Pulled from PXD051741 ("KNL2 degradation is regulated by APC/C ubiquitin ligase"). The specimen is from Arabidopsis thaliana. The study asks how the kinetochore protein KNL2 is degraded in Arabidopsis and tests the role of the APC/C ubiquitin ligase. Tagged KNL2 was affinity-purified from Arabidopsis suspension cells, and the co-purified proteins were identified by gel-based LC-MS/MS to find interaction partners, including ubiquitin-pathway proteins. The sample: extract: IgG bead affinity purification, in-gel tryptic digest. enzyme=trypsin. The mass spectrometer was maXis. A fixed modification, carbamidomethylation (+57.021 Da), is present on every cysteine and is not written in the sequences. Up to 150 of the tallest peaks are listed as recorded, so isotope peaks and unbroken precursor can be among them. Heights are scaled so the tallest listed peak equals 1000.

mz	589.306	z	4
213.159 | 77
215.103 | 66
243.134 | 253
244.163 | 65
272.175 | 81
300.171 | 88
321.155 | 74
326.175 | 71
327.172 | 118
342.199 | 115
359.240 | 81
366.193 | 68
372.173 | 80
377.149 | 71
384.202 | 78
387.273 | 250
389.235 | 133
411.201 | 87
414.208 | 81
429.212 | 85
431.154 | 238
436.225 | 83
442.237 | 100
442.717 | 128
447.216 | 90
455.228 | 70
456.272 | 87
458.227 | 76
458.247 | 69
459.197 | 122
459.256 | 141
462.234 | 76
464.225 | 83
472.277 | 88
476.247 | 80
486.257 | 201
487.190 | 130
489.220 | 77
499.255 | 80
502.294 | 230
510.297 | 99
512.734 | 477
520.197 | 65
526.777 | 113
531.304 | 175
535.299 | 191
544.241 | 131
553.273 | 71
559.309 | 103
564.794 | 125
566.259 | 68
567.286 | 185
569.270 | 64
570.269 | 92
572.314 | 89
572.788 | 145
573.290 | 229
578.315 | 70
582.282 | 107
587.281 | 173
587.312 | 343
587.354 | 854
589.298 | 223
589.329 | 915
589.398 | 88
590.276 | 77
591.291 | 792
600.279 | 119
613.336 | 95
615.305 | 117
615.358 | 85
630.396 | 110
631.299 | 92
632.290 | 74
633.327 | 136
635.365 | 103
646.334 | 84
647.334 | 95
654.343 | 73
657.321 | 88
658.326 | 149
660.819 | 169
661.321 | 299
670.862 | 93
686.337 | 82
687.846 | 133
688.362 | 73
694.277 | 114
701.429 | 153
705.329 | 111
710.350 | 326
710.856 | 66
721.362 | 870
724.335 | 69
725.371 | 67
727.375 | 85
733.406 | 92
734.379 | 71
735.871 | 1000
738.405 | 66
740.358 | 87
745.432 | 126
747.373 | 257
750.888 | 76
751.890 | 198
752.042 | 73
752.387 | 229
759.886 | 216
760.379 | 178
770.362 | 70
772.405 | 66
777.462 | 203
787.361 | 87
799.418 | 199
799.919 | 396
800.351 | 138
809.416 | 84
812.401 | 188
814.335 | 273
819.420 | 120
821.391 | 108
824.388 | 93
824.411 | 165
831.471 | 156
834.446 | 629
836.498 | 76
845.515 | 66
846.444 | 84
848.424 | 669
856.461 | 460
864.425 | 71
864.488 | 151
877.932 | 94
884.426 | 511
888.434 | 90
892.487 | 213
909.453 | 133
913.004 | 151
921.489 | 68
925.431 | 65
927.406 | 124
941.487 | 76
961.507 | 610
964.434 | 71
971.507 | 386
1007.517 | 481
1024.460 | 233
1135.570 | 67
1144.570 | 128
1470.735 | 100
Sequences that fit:
- VDEWLLKPSAAHDDFKDVLR (confidence 90%)
Cleavages seen: 14 of 19
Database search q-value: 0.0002
Measured neutral mass: 2353.195 Da
Order taken from the database: E3-W4, P8-A11, V18-L19
Matched peaks: b2 215.103 | y3 387.273 | y6++ 389.235 | internal-EWL-H2O 411.201 | internal-EWL 429.212 | internal-DEW 431.154 | internal-PSAAH 464.225 | y4 502.294 | internal-DEWL 544.241 | y9++ 572.788 | y5 630.396 | b19+++ 727.375 | y13++ 735.871 | y19+++ 752.387 | y6 777.462 | y14++ 799.919 | y15++ 856.461 | y7 892.487 | y16++ 913.004 | y8 1007.517 | y9 1144.570 | y13 1470.735